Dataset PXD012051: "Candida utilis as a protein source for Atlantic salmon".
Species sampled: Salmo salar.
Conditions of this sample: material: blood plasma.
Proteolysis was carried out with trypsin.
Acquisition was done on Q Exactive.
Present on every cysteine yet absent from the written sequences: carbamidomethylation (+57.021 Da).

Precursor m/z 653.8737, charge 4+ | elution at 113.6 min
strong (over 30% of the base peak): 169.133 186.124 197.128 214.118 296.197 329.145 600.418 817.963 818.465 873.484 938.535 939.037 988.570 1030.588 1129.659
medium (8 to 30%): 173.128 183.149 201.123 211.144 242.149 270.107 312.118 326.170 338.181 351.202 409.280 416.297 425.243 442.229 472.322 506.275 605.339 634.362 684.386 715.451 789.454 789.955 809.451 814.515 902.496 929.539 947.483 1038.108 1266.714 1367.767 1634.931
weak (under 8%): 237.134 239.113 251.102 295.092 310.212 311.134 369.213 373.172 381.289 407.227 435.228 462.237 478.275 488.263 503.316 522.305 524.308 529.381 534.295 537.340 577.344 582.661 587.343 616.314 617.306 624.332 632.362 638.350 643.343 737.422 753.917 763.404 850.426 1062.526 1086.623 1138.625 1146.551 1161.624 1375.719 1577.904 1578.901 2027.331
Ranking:
1. NVDLPVVLQGPITHVTDVDAILRK (prob. 99%)
Elemental formula: C117H198N32O35 | Monoisotopic mass: 2611.4697 Da | Precursor mass error: -1.5 ppm | Intensity explained: 80% | Bonds covered: 17 of 23 | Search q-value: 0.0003 | Neutral mass: 2611.466 Da | Order not shown by the fragments: N1-V2, P5-V6, L8-Q9, P11-I12, L22-K24
Labelled peaks:
169.13: PV-CO internal
173.13: VT-CO internal
183.15: LP-CO internal
186.12: a2
197.13: PV internal
201.12: VT internal
211.14: LP internal
214.12: b2
237.13: HV internal
239.11: TH internal
242.15: LQ internal
296.20: PVV internal
310.21: LPV internal
311.13: b3-H2O
312.12: b3-NH3
326.17: DLP internal
329.15: b3
338.18: THV internal
369.21: GPIT internal
409.28: LPVV internal
416.30: y3
442.23: b4
529.38: y4
537.34: PVVLQ internal
600.42: y5
638.35: b6
684.39: y12²⁺
715.45: y6
737.42: b7
789.45: y14²⁺
789.96: y14²⁺ iso1
809.45: y15-NH3²⁺
814.52: y7
817.96: y15²⁺
818.47: y15²⁺ iso1
873.48: y16-NH3²⁺
929.54: y8
938.54: y17²⁺
939.04: y17²⁺ iso1
1030.59: y9
1129.66: y10
1266.71: y11
1367.77: y12
1577.90: y14
1578.90: y14 iso1
1634.93: y15